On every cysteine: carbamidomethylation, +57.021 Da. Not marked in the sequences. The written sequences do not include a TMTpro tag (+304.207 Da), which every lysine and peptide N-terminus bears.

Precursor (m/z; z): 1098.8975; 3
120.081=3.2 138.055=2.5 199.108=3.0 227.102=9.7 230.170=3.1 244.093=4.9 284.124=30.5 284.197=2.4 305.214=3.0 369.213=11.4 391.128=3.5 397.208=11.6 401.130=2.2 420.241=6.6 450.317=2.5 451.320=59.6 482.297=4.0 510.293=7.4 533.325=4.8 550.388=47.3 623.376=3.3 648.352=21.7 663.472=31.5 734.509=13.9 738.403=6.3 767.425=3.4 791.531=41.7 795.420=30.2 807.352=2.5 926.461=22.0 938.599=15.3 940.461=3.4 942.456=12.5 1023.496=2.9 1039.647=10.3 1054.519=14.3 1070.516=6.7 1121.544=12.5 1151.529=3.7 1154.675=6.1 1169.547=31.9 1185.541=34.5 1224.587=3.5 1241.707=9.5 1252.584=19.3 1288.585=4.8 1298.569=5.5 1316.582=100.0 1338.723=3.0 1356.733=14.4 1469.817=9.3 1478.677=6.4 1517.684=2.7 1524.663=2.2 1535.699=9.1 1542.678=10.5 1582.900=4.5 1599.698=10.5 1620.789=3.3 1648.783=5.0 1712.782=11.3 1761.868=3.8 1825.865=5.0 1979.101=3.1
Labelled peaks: imm. F = 120.08, internal-PE-28 = 199.11, internal-PE = 227.10, internal-QD = 244.09, internal-PEG = 284.12, internal-GLL = 284.20, tag ion = 305.21, internal-QDM[+15.9949] = 391.13, internal-PEGL = 397.21, b1 = 420.24, y1 = 451.32, internal-PEGLL = 510.29, b2 = 533.33, y2 = 550.39, internal-PEGLLL = 623.38, b3 = 648.35, y3 = 663.47, y4 = 734.51, a4 = 767.43, y5 = 791.53, b4 = 795.42, b5 = 926.46, y6 = 938.60, y7 = 1039.65, b6 = 1054.52, b7-18 = 1151.53, y8 = 1154.68, b7 = 1169.55, y9 = 1241.71, b8-64 = 1252.58, a8 = 1288.59, b8-18 = 1298.57, b8 = 1316.58, y10-18 = 1338.72, y10 = 1356.73, y11 = 1469.82, b10-64 = 1478.68, b10-18 = 1524.66, b11-64 = 1535.70, b10 = 1542.68, y12 = 1582.90, b11 = 1599.70, b12-64 = 1648.78, b12 = 1712.78, b13-64 = 1761.87, b13 = 1825.87, y16 = 1979.10
Assignment: DLDFMQDM[+15.9949]PEGLLLDSDTFGALVK
ID confidence: fair
Lower-ranked matches: DLDFM[+15.9949]QDMPEGLLLDSDTFGALVK, speculative
Source protein: Phosphatidylinositol 4-phosphate 5-kinase type-1 gamma (Pip5k1c, Q5I6B8)
Residues: 277-300
Organism: Rattus norvegicus
Measured neutral mass: 3293.671 Da

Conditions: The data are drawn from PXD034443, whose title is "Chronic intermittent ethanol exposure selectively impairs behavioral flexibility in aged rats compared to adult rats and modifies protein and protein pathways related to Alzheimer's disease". The specimen is from Rattus norvegicus. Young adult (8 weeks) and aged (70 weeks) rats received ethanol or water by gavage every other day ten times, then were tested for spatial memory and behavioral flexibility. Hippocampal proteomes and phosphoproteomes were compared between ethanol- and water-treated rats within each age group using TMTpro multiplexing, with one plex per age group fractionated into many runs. Experimental condition: material: hippocampus; time: aged (70 weeks old at start); tmt mix: ethanol gavage and water gavage rats; fraction: 1. The protein sample was treated with trypsin for digestion. Mass spectrometer: Q Exactive HF.